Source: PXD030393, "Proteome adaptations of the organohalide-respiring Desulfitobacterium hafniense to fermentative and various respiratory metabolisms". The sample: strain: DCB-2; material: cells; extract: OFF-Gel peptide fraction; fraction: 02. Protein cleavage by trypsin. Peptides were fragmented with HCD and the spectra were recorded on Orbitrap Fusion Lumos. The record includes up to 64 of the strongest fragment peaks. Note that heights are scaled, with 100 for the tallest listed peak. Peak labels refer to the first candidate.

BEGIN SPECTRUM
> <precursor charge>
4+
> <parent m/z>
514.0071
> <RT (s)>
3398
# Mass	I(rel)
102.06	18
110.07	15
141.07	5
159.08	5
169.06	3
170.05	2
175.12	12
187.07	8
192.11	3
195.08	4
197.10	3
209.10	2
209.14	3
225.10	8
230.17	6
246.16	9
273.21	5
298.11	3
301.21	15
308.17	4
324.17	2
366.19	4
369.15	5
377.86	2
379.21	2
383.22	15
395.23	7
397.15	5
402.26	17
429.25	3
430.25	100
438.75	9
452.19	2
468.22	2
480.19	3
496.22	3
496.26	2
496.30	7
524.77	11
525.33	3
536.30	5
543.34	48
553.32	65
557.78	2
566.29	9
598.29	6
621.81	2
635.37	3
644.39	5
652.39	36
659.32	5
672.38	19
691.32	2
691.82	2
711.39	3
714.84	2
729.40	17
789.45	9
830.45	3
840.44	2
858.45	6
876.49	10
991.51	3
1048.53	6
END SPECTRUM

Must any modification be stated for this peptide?
Yes, it is modified: a TMT 6/10/11-plex tag on the N-terminus and oxidation on M7.

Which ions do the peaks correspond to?
102.06 → immonium E
110.07 → immonium H
159.08 → internal EG-CO
169.06 → internal EG-H2O
175.12 → y1+
187.07 → internal EG
192.11 → y3++
197.10 → internal SH-CO
209.10 → internal HA
225.10 → internal SH
230.17 → intact tag
246.16 → y2+
273.21 → a1+
301.21 → b1+
308.17 → internal GLH
324.17 → internal SHV
366.19 → y3-NH3+
379.21 → internal GLHA
383.22 → y3+
395.23 → y7++
397.15 → internal GDSH
402.26 → a2+
430.25 → b2+
438.75 → y8++
496.26 → y9++
496.30 → y4+
524.77 → y10++
525.33 → b3-H2O+
536.30 → y5-NH3+
543.34 → b3+
553.32 → y5+
566.29 → y11-CH4SO++
598.29 → y11++
635.37 → y6-NH3+
644.39 → a4+
652.39 → y6+
659.32 → y13-CH4SO++
672.38 → b4+
691.32 → y13++
691.82 → y13++ isotope
711.39 → b5-H2O+
729.40 → b5+
789.45 → y7+
830.45 → a6+
840.44 → b6-H2O+
858.45 → b6+
876.49 → y8+
991.51 → y9+
1048.53 → y10+

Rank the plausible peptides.
#1 (tmt)-AEIEGEM(ox)GDSHVGLHAR [99%]

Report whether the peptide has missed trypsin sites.
Count: 0.

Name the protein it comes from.
Protein RecA (recA, B8G068), residues 154 to 170.

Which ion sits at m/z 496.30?
The ion y4+ accounts for m/z 496.30: the last 4 residues (LHAR), charge 1+.